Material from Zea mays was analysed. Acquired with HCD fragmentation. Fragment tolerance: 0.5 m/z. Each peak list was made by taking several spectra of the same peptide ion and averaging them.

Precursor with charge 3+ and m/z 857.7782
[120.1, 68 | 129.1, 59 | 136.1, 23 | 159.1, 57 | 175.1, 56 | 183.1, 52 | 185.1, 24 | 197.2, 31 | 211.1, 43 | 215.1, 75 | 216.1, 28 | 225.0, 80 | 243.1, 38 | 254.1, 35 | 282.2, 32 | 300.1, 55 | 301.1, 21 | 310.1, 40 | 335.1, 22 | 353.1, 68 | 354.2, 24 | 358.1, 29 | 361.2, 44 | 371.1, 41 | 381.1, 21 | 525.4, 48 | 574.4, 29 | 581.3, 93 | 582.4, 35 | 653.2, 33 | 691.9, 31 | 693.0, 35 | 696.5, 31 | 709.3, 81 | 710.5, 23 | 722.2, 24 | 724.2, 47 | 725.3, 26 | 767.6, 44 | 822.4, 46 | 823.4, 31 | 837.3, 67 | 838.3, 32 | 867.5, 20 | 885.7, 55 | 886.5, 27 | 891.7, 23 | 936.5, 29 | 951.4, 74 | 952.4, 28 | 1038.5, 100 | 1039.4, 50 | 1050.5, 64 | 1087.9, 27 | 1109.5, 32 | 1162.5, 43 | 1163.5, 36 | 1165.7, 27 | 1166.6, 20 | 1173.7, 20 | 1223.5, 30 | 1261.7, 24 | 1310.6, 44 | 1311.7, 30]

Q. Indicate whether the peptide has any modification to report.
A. Nope.

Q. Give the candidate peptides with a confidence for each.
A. DDVWHALIVLVSNASELQGYSVR
How sure: confident, 98%

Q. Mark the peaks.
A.
imm. Y	136.1
imm. W	159.1
y1	175.1
y3	361.2
b9^2+	525.4
y5	581.3
y5 iso1	582.4
b5	653.2
y6	709.3
y6 iso1	710.5
b6	724.2
b6 iso1	725.3
b14^2+	767.6
y7	822.4
y7 iso1	823.4
b7	837.3
b7 iso1	838.3
y8	951.4
y8 iso1	952.4
y9	1038.5
y9 iso1	1039.4
y10	1109.5
b10	1162.5
b10 iso1	1163.5
y11	1223.5
b11	1261.7
y12	1310.6
y12 iso1	1311.7

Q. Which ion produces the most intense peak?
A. It is y9 at m/z 1038.5: the last 9 residues (SELQGYSVR), charge 1+.